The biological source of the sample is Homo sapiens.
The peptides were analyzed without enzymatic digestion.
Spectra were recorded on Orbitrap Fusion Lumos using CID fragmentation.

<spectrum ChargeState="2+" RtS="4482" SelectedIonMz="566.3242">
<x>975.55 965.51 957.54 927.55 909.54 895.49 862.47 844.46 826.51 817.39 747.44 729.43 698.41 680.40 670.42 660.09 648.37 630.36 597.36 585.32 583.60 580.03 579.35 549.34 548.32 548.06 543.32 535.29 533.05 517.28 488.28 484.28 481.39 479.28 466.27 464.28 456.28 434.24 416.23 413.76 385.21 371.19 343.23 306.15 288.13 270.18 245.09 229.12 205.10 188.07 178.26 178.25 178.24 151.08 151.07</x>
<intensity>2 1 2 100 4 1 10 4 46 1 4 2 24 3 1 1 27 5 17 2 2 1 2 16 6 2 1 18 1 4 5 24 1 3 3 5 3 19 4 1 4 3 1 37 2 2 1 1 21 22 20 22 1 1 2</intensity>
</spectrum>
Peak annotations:
m/z 205.10: y1 +W
m/z 306.15: y2 +T
m/z 434.24: y3 +K
m/z 535.29: y4 +T
m/z 648.37: y5 +I
m/z 747.44: y6 +V
m/z 862.47: y7 +D
m/z 975.55: y8 +I
m/z 488.28: y8++
m/z 270.18: b3 +GVI
m/z 385.21: b4 +D
m/z 484.28: b5 +V
m/z 597.36: b6 +I
m/z 698.41: b7 +T
m/z 826.51: b8 +K
m/z 413.76: b8++
m/z 927.55: b9 +T
m/z 464.28: b9++
m/z 288.13: y2-H2O
m/z 416.23: y3-H2O
m/z 517.28: y4-H2O
m/z 630.36: y5-H2O
m/z 729.43: y6-H2O
m/z 844.46: y7-H2O
m/z 957.54: y8-H2O
m/z 479.28: y8-H2O++
m/z 466.27: b5-H2O
m/z 579.35: b6-H2O
m/z 680.40: b7-H2O
m/z 909.54: b9-H2O
m/z 456.28: a5
m/z 229.12: internal ID
m/z 343.23: internal ITK
Likeliest peptide: GVIDVITKTW 99%
Modifications: none
Calculated monoisotopic mass: 1130.6336 Da
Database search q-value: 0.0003
Source protein: Solute carrier family 25 member 32 (SLC25A32, Q9H2D1)
Position in protein: 261-270
Taxon: Homo sapiens
Observed mass: 1130.634 Da
Stretches of unproven order: G1-V2